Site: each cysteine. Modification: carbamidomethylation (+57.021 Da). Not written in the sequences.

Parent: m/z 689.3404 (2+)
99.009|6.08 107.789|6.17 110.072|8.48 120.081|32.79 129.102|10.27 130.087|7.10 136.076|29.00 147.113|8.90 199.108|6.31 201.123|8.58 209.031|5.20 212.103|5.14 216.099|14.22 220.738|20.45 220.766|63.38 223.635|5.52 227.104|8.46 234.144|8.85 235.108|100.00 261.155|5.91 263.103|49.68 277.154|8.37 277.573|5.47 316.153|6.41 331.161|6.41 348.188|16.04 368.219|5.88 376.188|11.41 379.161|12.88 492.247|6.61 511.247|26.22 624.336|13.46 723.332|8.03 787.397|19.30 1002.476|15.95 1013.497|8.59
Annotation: a2 at 235.108; b2 at 263.103; imm F at 120.081; imm Y at 136.076; y4 at 511.247; y6 at 787.397; y3 at 348.188; y8 at 1002.476; int. SQ at 216.099; y5 at 624.336; int. SQY at 379.161; b3 at 376.188; y1-H2O at 129.102; y1 at 147.113; y2 at 234.144; int. LS at 201.123; int. YI at 277.154; y1-NH3 at 130.087; int. LSQY at 492.247; y3-NH3 at 331.161
Proposed sequence: DFLSQYIYNSK
Chance of being right: 0.99
Mods: none | Molecular formula: C64H92N14O20 | Calculated monoisotopic mass: 1376.6612 Da | Precursor mass error: +3.6 ppm | Share of listed intensity explained: 70% | Bonds covered: 8 of 10 | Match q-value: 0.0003 | Protein: WD repeat-containing protein, putative (PF3D7_1410300, Q8ILZ2) | Organism: Plasmodium falciparum

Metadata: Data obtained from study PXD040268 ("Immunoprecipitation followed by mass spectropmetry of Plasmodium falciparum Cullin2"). Organism(s): Plasmodium falciparum 3D7. The study identifies interaction partners of Plasmodium falciparum Cullin-2 by anti-HA immunoprecipitation and mass spectrometry. Parasites expressing HA-tagged Cullin-2 (cDDHA knock-in, kept on trimethoprim) were compared with wild-type parasite control immunoprecipitates in three experiments. Experimental condition: material: asexual blood-stage parasites (saponin-isolated); genotype: PfCullin-2-cDDHA knock-in (HA-tagged); treatment: bait PfCullin-2-HA; extract: anti-HA immunoprecipitate. Peptides were produced with trypsin as the protease. Recorded with HCD fragmentation (instrument: Q Exactive HF).